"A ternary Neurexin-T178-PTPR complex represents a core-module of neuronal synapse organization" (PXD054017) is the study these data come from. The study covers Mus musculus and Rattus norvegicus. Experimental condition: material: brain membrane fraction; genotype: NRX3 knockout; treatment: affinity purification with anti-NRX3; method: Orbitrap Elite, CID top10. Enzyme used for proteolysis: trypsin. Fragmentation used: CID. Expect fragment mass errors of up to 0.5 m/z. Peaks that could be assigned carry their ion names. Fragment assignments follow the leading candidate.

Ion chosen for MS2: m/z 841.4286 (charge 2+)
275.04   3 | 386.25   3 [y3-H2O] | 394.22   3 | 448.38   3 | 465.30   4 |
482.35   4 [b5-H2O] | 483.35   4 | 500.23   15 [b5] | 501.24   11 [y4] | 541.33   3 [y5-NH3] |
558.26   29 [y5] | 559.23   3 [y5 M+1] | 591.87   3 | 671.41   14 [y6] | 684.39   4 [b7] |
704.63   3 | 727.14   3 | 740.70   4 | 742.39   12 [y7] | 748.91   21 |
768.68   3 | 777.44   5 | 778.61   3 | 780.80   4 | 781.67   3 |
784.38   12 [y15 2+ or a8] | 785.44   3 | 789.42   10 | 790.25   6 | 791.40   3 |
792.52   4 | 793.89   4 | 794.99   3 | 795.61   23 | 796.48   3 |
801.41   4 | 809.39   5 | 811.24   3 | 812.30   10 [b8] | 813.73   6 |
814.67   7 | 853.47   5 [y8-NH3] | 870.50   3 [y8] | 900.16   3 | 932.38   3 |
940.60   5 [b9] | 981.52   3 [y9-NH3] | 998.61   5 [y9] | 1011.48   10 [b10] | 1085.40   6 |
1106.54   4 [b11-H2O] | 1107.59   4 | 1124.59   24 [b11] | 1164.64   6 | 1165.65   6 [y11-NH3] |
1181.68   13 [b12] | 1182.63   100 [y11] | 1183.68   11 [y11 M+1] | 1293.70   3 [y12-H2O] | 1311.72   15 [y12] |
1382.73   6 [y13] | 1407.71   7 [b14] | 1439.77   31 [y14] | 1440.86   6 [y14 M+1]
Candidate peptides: {"NKGAEPSQQALGPEQK": "very high"}
Modified residues: none | Elemental formula: C70H116N22O26 | Calculated mass: 1680.8431 Da | Error: -0.3 ppm | Cleavages seen: 11 of 15 | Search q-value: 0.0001 | Precursor neutral mass: 1680.843 Da | Residues the ladder does not order: N1-K2, P6-S7, P13-E14, Q15-K16